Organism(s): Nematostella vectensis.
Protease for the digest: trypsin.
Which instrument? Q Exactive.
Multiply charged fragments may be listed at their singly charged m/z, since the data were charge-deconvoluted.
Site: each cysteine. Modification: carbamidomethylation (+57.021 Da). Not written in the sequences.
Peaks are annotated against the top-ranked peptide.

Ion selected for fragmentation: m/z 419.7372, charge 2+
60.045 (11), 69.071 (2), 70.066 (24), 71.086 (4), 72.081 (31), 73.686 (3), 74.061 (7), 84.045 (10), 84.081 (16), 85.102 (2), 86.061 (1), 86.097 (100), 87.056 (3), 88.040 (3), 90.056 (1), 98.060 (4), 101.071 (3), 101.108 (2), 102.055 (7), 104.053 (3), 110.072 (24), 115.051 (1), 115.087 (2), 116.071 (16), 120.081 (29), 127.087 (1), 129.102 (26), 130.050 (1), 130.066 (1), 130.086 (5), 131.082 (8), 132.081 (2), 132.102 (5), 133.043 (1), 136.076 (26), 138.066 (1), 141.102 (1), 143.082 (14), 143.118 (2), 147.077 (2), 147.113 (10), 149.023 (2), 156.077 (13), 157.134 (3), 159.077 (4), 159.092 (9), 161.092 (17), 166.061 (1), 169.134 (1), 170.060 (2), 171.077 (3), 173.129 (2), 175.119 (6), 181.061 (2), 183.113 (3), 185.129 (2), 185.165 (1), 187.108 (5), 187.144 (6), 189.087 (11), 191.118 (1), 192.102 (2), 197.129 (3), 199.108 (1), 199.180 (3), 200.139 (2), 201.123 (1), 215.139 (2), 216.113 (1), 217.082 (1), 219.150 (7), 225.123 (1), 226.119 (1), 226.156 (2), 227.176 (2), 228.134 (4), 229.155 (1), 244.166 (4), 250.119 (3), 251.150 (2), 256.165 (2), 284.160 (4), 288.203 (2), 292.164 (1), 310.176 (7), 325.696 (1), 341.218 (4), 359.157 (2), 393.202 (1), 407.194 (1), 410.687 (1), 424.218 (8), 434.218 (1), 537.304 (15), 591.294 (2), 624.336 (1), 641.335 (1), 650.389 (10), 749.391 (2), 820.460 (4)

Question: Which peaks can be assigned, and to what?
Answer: {"y1": 147.113, "y2": 310.176, "y3": 424.218, "y4": 537.304, "y5": 650.389, "y5 2+": 325.696, "b2": 189.087, "y1-H2O": 129.102, "y1-NH3": 130.086, "y2-H2O": 292.164, "y3-NH3": 407.194, "b2-H2O": 171.077, "b3-H2O": 284.160, "a1": 60.045, "a2": 161.092, "int ILN": 341.218, "imm(T)": 74.061, "imm(K-NH3)": 84.081, "imm(L/I)": 86.097, "imm(N)": 87.056, "imm(K)": 101.108, "imm(Y)": 136.076}

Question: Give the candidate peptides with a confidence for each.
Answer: STILNYK [0.95]

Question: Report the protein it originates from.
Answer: Signal transducer and activator of transcription (NEMVEDRAFT_v1g241935, A7S084), residues 419 to 425.

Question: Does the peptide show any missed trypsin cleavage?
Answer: It has none.

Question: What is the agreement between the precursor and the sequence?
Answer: Calculation gives m/z 419.7371, hence an error of +0.3 ppm.

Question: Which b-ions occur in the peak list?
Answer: b2.